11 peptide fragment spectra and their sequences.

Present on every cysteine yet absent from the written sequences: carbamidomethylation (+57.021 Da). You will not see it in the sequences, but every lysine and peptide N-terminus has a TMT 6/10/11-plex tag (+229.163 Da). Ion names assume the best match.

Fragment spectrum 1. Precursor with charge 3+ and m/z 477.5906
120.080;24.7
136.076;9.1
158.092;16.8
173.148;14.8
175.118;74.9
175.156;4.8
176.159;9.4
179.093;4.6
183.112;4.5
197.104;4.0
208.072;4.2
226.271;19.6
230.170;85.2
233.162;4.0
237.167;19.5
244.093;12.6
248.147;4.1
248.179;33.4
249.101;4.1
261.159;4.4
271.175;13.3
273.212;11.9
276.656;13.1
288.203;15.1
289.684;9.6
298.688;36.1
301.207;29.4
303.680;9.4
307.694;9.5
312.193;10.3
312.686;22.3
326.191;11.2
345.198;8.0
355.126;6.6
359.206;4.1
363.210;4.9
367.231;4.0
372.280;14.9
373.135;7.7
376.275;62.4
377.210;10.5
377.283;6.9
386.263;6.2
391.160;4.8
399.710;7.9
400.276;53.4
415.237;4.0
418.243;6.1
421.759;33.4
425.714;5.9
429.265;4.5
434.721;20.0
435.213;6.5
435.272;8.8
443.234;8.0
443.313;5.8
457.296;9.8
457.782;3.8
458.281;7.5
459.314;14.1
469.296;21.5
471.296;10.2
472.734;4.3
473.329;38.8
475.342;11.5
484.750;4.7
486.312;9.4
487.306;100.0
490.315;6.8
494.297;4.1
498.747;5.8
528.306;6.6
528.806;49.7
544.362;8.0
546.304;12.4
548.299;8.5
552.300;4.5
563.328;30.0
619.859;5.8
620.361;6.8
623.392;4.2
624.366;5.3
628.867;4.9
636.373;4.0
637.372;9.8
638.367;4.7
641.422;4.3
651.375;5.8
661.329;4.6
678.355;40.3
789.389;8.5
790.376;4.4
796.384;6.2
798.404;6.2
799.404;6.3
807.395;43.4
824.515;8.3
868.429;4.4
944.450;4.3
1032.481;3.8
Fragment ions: [(120.080, "immonium F"), (158.092, "y1-NH3"), (175.118, "y1"), (230.170, "cleaved tag"), (233.162, "internal-FL-CO"), (244.093, "internal-DQ"), (261.159, "internal-FL"), (271.175, "y2-NH3"), (273.212, "a1"), (288.203, "y2"), (301.207, "b1"), (303.680, "b4-H2O(2+)"), (312.686, "b4(2+)"), (355.126, "internal-EDQ-H2O"), (372.280, "a2"), (373.135, "internal-EDQ"), (377.210, "b5(2+)"), (391.160, "internal-DQF"), (400.276, "b2"), (418.243, "y3-NH3"), (425.714, "b6-H2O(2+)"), (434.721, "b6(2+)"), (435.272, "y3"), (459.314, "a3"), (469.296, "b3-H2O"), (472.734, "y7(2+)"), (487.306, "b3"), (498.747, "b7(2+)"), (546.304, "y4-NH3"), (563.328, "y4"), (624.366, "b4"), (661.329, "y5-NH3"), (678.355, "y5"), (789.389, "y6-H2O"), (790.376, "y6-NH3"), (807.395, "y6"), (868.429, "b6"), (944.450, "y7")]
Peptide: AVSHEDQFLR
Match probability: 0.99
PTMs: only the fixed ones; Error: -1.2 ppm; Matched intensity: 54%; Source protein: Disintegrin and metalloproteinase domain-containing protein 10 (ADAM10, O14672); Precursor neutral mass: 1429.750 Da; Residues the ladder does not order: none

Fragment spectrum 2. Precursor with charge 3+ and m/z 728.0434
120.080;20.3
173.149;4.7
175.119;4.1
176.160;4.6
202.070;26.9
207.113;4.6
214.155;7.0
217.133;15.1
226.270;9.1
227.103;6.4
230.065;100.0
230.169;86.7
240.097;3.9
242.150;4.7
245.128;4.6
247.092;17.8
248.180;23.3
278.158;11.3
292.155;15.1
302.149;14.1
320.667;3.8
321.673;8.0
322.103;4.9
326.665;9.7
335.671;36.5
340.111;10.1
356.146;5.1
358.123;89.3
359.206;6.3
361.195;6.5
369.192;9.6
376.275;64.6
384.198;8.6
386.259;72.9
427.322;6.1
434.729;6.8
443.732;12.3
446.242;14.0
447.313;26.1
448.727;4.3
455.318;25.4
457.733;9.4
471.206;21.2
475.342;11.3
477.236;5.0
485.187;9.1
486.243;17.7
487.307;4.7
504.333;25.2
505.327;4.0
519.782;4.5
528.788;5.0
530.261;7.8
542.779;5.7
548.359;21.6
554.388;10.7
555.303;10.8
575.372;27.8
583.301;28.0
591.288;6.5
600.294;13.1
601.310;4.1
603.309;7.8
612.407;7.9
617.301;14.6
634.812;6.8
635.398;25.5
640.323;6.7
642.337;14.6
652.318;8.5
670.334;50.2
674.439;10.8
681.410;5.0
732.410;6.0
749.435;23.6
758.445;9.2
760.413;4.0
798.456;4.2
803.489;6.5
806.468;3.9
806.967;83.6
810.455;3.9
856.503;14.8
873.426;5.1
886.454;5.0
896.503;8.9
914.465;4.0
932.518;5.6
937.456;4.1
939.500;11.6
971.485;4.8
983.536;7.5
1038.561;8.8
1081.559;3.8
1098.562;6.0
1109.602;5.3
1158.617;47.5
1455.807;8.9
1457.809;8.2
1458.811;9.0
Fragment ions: [(120.080, "immonium F"), (230.169, "cleaved tag"), (292.155, "b3(2+)"), (302.149, "internal-PFG"), (326.665, "b4-H2O(2+)"), (335.671, "b4(2+)"), (376.275, "y1"), (384.198, "b5(2+)"), (446.242, "b2"), (447.313, "y2"), (448.727, "b6-H2O(2+)"), (457.733, "b6(2+)"), (477.236, "b7-H2O(2+)"), (486.243, "b7(2+)"), (530.261, "internal-PFGLD"), (542.779, "b8(2+)"), (548.359, "y3"), (555.303, "a3"), (583.301, "b3"), (591.288, "b9-H2O(2+)"), (600.294, "b9(2+)"), (634.812, "b10-H2O(2+)"), (635.398, "y4"), (642.337, "a4"), (652.318, "b4-H2O"), (670.334, "b4"), (732.410, "y5-NH3"), (749.435, "y5"), (896.503, "y6"), (914.465, "b6"), (971.485, "b7"), (983.536, "y7"), (1098.562, "y8")]
Peptide: ESHSPFGLDSFNSTAK
Match probability: 0.99
PTMs: only the fixed ones; Error: -1.1 ppm; Matched intensity: 38%; Source protein: Lysine-specific demethylase 3B (KDM3B, Q7LBC6); Precursor neutral mass: 2181.108 Da; Residues the ladder does not order: E1-S2

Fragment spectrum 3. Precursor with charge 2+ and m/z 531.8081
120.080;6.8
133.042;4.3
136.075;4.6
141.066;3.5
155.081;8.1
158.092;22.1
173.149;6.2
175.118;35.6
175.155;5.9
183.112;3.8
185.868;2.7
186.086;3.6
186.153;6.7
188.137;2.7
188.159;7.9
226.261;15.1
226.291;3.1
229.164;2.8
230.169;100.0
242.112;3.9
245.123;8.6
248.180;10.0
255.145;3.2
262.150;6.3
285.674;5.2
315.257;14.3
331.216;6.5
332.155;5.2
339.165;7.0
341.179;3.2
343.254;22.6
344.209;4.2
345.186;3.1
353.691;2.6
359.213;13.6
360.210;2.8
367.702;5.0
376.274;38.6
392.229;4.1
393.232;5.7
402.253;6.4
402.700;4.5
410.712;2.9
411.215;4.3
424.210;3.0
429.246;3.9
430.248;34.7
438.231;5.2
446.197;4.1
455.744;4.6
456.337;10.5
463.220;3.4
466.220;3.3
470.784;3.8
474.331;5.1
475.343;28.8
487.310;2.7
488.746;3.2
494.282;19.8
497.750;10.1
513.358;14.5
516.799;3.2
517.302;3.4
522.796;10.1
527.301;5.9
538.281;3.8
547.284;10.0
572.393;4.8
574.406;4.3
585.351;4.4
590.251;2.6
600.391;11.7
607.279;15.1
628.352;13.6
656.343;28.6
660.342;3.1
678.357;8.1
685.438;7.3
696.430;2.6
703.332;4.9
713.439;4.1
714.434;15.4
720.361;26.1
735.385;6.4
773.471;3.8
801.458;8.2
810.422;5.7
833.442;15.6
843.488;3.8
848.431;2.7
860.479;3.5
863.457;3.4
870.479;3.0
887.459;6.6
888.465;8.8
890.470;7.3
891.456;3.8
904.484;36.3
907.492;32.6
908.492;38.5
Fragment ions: [(158.092, "y1-NH3"), (175.118, "y1"), (230.169, "cleaved tag"), (245.123, "y2-NH3"), (262.150, "y2"), (315.257, "a1"), (332.155, "y3-NH3"), (343.254, "b1"), (446.197, "y4-NH3"), (456.337, "b2"), (463.220, "y4"), (513.358, "b3"), (522.796, "precursor-H2O(2+)"), (572.393, "a4"), (590.251, "y6-NH3"), (600.391, "b4"), (607.279, "y6"), (696.430, "b5-H2O"), (703.332, "y7-NH3"), (714.434, "b5"), (720.361, "y7"), (773.471, "a6"), (801.458, "b6"), (870.479, "b7-H2O")]
Peptide: LLGSNSSR
Match probability: 0.99
PTMs: only the fixed ones; Error: -1.5 ppm; Matched intensity: 36%; Source protein: DNA mismatch repair protein Mlh1 (MLH1, P40692); Precursor neutral mass: 1061.602 Da; Residues the ladder does not order: none

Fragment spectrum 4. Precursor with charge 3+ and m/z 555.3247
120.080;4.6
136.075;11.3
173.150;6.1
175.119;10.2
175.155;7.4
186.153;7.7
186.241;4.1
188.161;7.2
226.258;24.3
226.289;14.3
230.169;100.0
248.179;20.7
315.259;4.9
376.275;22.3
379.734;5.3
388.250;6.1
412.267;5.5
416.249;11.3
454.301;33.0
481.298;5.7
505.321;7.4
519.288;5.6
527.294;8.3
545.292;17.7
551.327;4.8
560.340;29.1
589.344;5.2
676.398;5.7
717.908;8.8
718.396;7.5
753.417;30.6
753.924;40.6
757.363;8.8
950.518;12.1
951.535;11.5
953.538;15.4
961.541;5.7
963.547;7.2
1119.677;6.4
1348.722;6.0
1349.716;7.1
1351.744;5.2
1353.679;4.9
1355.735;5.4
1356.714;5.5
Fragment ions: [(230.169, "cleaved tag"), (376.275, "y1"), (388.250, "a1"), (416.249, "b1"), (454.301, "y4(2+)"), (545.292, "b2"), (560.340, "y6(2+)"), (757.363, "b4"), (1119.677, "y6")]
Peptide: WEPDSSKK
Match probability: 0.90
PTMs: only the fixed ones; Error: -1.6 ppm; Matched intensity: 40%; Source protein: Kinetochore-associated protein 1 (KNTC1, P50748); Precursor neutral mass: 1662.952 Da; Residues the ladder does not order: P3-D4, S5-K7

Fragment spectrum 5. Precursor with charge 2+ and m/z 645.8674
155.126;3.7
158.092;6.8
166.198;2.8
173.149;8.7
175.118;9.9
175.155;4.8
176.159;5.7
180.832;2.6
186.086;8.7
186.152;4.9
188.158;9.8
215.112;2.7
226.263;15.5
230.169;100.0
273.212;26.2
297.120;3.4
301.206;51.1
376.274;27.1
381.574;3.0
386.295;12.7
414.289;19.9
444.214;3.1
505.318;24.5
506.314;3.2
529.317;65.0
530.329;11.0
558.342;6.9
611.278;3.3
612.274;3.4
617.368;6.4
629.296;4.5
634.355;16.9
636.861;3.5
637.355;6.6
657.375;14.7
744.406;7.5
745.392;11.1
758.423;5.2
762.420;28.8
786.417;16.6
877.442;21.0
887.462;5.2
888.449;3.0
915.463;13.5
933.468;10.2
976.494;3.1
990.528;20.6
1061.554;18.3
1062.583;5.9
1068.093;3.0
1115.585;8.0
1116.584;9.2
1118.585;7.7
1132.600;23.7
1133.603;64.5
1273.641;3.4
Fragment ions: [(230.169, "cleaved tag"), (273.212, "a1"), (301.206, "b1"), (376.274, "y1"), (386.295, "a2"), (414.289, "b2"), (505.318, "y2"), (529.317, "b3"), (634.355, "y3"), (636.861, "precursor-H2O(2+)"), (637.355, "precursor-NH3(2+)"), (657.375, "b4"), (744.406, "y4-H2O"), (745.392, "y4-NH3"), (758.423, "a5"), (762.420, "y4"), (786.417, "b5"), (877.442, "y5"), (887.462, "a6"), (915.463, "b6"), (990.528, "y6")]
Peptide: AIDQEEK
Match probability: 0.99
PTMs: only the fixed ones; Error: -2.3 ppm; Matched intensity: 63%; Source protein: Lysophosphatidylcholine acyltransferase 1 (LPCAT1, Q8NF37); Precursor neutral mass: 1289.720 Da; Residues the ladder does not order: none

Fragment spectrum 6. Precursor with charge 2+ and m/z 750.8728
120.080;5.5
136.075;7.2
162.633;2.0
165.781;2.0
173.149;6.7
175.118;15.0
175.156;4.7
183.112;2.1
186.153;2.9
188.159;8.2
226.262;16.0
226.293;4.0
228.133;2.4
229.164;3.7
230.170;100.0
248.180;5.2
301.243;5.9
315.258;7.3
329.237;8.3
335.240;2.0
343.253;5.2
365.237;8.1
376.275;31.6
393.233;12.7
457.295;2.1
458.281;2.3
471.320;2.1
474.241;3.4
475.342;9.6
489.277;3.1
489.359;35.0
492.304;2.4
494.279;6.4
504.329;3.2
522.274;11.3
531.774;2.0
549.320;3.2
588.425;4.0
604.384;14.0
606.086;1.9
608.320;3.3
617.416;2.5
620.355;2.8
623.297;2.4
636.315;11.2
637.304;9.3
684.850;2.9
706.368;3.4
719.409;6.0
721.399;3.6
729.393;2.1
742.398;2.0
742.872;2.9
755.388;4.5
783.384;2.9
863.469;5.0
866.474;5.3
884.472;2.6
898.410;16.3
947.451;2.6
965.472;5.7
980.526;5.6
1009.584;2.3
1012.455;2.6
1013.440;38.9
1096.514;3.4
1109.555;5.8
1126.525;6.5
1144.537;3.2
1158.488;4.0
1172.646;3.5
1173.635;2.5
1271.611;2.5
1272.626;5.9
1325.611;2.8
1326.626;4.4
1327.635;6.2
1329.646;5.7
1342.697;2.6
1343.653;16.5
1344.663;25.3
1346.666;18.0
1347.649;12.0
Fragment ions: [(136.075, "immonium Y"), (175.118, "y1"), (230.170, "cleaved tag"), (315.258, "a1"), (343.253, "b1"), (457.295, "b2"), (620.355, "b3"), (623.297, "y5"), (965.472, "b6"), (1096.514, "b7"), (1158.488, "y9"), (1326.626, "b9"), (1327.635, "b9 iso1")]
Peptide: INYEESMMVR
Match probability: 0.90
PTMs: only the fixed ones; Error: -0.3 ppm; Matched intensity: 25%; Source protein: Neuroguidin (NGDN, Q8NEJ9); Precursor neutral mass: 1499.731 Da; Residues the ladder does not order: M8-V9

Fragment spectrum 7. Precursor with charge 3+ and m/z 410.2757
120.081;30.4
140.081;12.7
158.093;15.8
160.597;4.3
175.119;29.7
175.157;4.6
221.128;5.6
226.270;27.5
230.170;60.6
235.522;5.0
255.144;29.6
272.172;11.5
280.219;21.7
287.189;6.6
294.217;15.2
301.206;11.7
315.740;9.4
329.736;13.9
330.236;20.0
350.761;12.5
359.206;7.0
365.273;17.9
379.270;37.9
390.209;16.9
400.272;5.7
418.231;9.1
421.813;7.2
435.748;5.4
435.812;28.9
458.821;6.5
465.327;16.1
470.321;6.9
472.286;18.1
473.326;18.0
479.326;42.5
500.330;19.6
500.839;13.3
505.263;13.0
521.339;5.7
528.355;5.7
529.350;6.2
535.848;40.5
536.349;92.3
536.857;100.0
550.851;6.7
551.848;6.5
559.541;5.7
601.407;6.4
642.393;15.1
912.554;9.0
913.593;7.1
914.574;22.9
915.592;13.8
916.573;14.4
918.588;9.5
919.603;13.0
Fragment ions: [(158.093, "y1-NH3"), (175.119, "y1"), (230.170, "cleaved tag"), (255.144, "y2-NH3"), (272.172, "y2"), (294.217, "b1(2+)"), (329.736, "b2(2+)"), (359.206, "y3"), (379.270, "b3(2+)"), (435.812, "b4(2+)"), (470.321, "b5-H2O(2+)"), (472.286, "y4"), (479.326, "b5(2+)"), (642.393, "y6")]
Peptide: KAVLSPR
Match probability: 0.99
PTMs: only the fixed ones; Error: -1.3 ppm; Matched intensity: 33%; Precursor neutral mass: 1227.805 Da; Residues the ladder does not order: none

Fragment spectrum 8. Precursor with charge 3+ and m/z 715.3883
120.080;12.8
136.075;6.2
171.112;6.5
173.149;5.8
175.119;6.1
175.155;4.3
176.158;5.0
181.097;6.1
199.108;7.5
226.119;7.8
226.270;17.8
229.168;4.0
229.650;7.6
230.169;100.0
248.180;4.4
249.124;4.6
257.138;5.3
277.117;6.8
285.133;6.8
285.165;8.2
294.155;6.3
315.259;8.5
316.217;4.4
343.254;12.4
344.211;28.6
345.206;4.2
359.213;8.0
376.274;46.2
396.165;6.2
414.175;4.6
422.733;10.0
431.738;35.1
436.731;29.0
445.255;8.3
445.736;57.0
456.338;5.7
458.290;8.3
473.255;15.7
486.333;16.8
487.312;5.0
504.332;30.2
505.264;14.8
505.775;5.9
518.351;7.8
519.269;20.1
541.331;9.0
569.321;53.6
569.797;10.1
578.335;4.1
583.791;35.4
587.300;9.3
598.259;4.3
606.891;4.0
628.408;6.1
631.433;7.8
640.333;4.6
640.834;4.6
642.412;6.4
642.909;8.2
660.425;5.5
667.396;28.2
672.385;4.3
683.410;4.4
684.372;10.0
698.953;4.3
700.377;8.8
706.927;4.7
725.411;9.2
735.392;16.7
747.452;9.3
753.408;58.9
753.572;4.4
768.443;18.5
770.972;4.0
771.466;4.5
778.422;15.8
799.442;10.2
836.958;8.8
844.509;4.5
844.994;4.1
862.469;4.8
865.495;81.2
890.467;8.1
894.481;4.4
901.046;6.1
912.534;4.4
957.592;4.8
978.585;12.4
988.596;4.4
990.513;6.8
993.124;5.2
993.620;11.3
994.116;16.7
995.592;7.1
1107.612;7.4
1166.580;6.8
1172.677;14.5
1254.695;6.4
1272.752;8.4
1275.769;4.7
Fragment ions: [(120.080, "immonium F"), (136.075, "immonium Y"), (171.112, "internal-PT-CO"), (181.097, "internal-PT-H2O"), (199.108, "internal-PT"), (226.119, "internal-PQ"), (230.169, "cleaved tag"), (249.124, "internal-FE-CO"), (257.138, "internal-HF-CO"), (277.117, "internal-FE"), (285.133, "internal-HF"), (316.217, "a1"), (344.211, "b1"), (376.274, "y1"), (396.165, "internal-HFE-H2O"), (414.175, "internal-HFE"), (436.731, "b6-H2O(2+)"), (445.736, "b6(2+)"), (504.332, "y2"), (519.269, "b7(2+)"), (541.331, "a3"), (569.321, "b3"), (583.791, "b8(2+)"), (598.259, "internal-PSHFE"), (640.333, "b9(2+)"), (640.834, "b9(2+) iso1"), (667.396, "y3"), (725.411, "a5"), (735.392, "b5-H2O"), (753.408, "b5"), (768.443, "y4"), (862.469, "a6"), (865.495, "y5"), (890.467, "b6"), (978.585, "y6"), (1107.612, "y7"), (1166.580, "b8"), (1254.695, "y8")]
Peptide: NPQPSHFELPTYQK
Match probability: 0.99
PTMs: only the fixed ones; Error: -1.7 ppm; Matched intensity: 61%; Source protein: Nonsense-mediated mRNA decay factor SMG8 (SMG8, Q8ND04); Precursor neutral mass: 2143.143 Da; Residues the ladder does not order: P2-Q3, P4-S5

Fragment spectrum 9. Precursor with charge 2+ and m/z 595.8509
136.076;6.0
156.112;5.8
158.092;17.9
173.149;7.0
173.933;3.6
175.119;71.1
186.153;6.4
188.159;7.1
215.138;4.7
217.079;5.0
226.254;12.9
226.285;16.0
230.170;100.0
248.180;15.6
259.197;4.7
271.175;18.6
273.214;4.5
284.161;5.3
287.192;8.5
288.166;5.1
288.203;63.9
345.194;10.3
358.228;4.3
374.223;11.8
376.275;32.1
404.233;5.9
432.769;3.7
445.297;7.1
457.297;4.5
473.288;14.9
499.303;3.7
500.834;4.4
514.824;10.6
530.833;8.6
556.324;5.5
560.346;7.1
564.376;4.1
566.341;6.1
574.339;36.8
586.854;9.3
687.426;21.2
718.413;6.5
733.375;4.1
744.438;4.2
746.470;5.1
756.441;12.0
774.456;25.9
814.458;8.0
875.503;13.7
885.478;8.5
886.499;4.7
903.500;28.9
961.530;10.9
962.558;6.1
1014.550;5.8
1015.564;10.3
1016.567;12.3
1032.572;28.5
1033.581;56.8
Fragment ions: [(158.092, "y1-NH3"), (175.119, "y1"), (215.138, "internal-TL"), (230.170, "cleaved tag"), (259.197, "a1"), (271.175, "y2-NH3"), (287.192, "b1"), (288.203, "y2"), (374.223, "b2"), (445.297, "a3"), (473.288, "b3"), (556.324, "b4-H2O"), (574.339, "b4"), (687.426, "b5"), (718.413, "y6"), (756.441, "b6-H2O"), (774.456, "b6"), (875.503, "a7"), (885.478, "b7-H2O"), (886.499, "y8-H2O"), (903.500, "b7")]
Peptide: GSVTLSEIR
Match probability: 0.99
PTMs: only the fixed ones; Error: +0.3 ppm; Matched intensity: 57%; Source protein: Anillin (ANLN, Q9NQW6); Precursor neutral mass: 1189.687 Da; Residues the ladder does not order: none

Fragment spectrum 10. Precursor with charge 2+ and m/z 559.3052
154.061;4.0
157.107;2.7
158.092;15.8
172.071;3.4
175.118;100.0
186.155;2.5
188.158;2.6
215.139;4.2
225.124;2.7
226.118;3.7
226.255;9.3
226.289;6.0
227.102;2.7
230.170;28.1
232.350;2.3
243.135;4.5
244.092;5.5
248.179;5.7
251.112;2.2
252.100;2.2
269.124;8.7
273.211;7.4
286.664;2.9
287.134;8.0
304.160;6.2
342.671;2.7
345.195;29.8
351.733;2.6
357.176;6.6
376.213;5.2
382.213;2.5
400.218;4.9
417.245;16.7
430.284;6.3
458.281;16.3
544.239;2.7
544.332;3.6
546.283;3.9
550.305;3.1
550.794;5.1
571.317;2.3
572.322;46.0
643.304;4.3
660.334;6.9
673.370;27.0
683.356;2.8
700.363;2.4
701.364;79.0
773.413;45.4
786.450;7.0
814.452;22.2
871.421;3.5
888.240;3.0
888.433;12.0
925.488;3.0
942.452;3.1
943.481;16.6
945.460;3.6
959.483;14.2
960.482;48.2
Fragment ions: [(157.107, "y1-H2O"), (158.092, "y1-NH3"), (175.118, "y1"), (215.139, "internal-EL-CO"), (225.124, "internal-EL-H2O"), (230.170, "cleaved tag"), (243.135, "internal-EL"), (244.092, "internal-NE"), (287.134, "y2-NH3"), (304.160, "y2"), (345.195, "b1"), (357.176, "internal-LNE"), (400.218, "y3-NH3"), (417.245, "y3"), (430.284, "a2"), (458.281, "b2"), (544.332, "a3"), (546.283, "y4"), (550.305, "precursor-H2O(2+)"), (550.794, "precursor-NH3(2+)"), (572.322, "b3"), (643.304, "y5-NH3"), (660.334, "y5"), (673.370, "a4"), (683.356, "b4-H2O"), (701.364, "b4"), (773.413, "y6"), (786.450, "a5"), (814.452, "b5"), (925.488, "b6-H2O"), (943.481, "b6")]
Peptide: DLNELER
Match probability: 0.99
PTMs: only the fixed ones; Error: -1.7 ppm; Matched intensity: 75%; Source protein: Mediator of RNA polymerase II transcription subunit 27 (MED27, Q6P2C8); Precursor neutral mass: 1116.596 Da; Residues the ladder does not order: none

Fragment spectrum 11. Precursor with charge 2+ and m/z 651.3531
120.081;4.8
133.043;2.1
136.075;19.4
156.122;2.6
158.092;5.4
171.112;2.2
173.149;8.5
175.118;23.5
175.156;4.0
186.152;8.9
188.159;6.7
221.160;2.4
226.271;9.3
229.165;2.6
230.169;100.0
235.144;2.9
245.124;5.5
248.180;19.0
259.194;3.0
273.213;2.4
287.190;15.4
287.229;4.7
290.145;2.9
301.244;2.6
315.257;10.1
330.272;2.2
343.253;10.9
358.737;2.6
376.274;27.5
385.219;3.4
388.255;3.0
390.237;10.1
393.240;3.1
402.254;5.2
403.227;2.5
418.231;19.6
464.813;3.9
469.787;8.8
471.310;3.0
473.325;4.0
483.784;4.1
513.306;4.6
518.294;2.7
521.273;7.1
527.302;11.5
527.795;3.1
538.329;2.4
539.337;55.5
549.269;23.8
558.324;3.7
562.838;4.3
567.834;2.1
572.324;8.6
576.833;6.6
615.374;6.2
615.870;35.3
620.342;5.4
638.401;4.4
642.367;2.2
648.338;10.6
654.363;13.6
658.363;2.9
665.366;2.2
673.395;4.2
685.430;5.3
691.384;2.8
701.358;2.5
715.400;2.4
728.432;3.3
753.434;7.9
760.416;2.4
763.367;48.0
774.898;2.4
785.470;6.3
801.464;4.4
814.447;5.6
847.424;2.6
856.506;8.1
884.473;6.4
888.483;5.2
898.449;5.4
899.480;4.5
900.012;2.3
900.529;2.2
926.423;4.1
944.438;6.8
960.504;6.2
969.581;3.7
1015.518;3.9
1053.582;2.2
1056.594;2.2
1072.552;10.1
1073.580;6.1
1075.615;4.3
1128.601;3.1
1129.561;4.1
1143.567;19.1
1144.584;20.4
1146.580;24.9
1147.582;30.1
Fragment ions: [(136.075, "immonium Y"), (230.169, "cleaved tag"), (259.194, "a1"), (287.190, "b1"), (376.274, "y1"), (390.237, "a2"), (418.231, "b2"), (521.273, "a3"), (539.337, "y2"), (549.269, "b3"), (620.342, "a4"), (648.338, "b4"), (654.363, "y3"), (753.434, "y4"), (763.367, "b5"), (884.473, "y5"), (926.423, "b6"), (1015.518, "y6")]
Peptide: GMMVDYK
Match probability: 0.99
PTMs: only the fixed ones; Error: -0.7 ppm; Matched intensity: 43%; Source protein: CLK4-associating serine/arginine rich protein (CLASRP, Q8N2M8); Precursor neutral mass: 1300.692 Da; Residues the ladder does not order: none

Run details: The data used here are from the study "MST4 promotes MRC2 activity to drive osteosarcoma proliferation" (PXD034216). Taxon: Homo sapiens. The sample: strain: SaOS-2; material: osteosarcoma cells; tmt mix: MST4 overexpression and empty vector control, three replicates each. Digestion protease: trypsin. Mass spectrometer: Orbitrap Fusion. Fragmentation method: HCD.